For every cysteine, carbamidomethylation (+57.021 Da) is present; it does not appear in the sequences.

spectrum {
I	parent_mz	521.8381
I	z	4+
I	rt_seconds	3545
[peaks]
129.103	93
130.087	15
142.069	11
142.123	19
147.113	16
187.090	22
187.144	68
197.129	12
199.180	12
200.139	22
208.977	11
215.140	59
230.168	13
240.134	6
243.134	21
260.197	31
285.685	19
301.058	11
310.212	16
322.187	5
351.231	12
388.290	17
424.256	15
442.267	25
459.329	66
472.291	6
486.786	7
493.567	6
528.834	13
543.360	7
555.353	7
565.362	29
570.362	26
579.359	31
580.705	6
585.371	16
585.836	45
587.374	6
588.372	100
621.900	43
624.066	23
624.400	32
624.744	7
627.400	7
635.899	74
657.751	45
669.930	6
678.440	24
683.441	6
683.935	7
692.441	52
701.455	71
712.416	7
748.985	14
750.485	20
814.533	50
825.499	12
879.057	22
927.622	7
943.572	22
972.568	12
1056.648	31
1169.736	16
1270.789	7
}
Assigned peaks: 147.113 -> y1, 260.197 -> y2, 388.290 -> y3, 459.329 -> y4, 230.168 -> y4^2, 588.372 -> y5, 701.455 -> y6, 351.231 -> y6^2, 814.533 -> y7, 927.622 -> y8, 750.485 -> y13^2, 543.360 -> y14^3, 879.057 -> y15^2, 624.066 -> y16^3, 657.751 -> y17^3, 493.567 -> y17^4, 215.140 -> b2, 579.359 -> b10^2, 1270.789 -> b11, 635.899 -> b11^2, 692.441 -> b12^2, 748.985 -> b13^2, 129.103 -> y1-H2O, 130.087 -> y1-NH3, 570.362 -> y5-H2O, 285.685 -> y5-H2O^2, 683.441 -> y6-H2O, 197.129 -> b2-H2O, 310.212 -> b3-H2O, 187.144 -> a2, 200.139 -> int AK, 243.134 -> int LE, 442.267 -> int LEAK, 624.400 -> y16^3 13C
Interpretation: LTLEKVFRGLLLLEAKLK (99%)
PTMs: none
Chemical formula: C99H174N24O24
Error: +4.8 ppm
Share of listed intensity explained: 71%
Backbone bonds with an ion: 13 of 17
Taxon: Homo sapiens
Measured neutral mass: 2083.323 Da
Order taken from the database: V6-L10

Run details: This one is from Homo sapiens. Digestion was done with trypsin. How were the ions fragmented? By HCD.